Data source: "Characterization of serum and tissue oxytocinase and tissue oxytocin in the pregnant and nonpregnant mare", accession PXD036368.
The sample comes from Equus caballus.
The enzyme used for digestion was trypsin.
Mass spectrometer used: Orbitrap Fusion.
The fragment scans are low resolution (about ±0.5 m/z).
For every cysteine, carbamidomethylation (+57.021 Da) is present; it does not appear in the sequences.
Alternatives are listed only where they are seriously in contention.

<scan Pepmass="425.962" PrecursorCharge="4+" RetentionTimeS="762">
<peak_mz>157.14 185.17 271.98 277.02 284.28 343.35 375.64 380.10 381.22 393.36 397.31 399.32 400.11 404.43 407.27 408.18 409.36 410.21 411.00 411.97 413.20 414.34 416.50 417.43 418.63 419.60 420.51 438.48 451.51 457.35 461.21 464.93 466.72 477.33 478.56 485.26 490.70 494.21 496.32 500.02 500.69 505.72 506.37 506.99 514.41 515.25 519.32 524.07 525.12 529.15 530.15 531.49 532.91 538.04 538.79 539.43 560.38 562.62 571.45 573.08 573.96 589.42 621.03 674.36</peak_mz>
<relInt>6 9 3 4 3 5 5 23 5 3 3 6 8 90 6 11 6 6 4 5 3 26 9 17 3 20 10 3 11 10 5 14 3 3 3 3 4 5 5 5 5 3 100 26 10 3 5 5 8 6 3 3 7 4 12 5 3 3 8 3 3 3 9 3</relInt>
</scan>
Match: SPFEVNVDKAHGDASK (very high)
Modified residues: none; Chemical formula: C73H113N21O26; Calculated mass: 1699.8166 Da; Share of listed intensity explained: 36%; Bond coverage: 8 of 15; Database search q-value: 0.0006; Taxon: Equus caballus; Order taken from the database: D8-H11, G12-K16
Explained peaks: 157.14 a2, 185.17 b2, 414.34 y12(3+), 457.35 y13(3+), 461.21 b4, 464.93 y9(2+), 477.33 y5, 506.37 y14(3+), 514.41 y10(2+), 538.79 y15(3+), 560.38 b5, 571.45 y11(2+), 621.03 y12(2+), 674.36 b6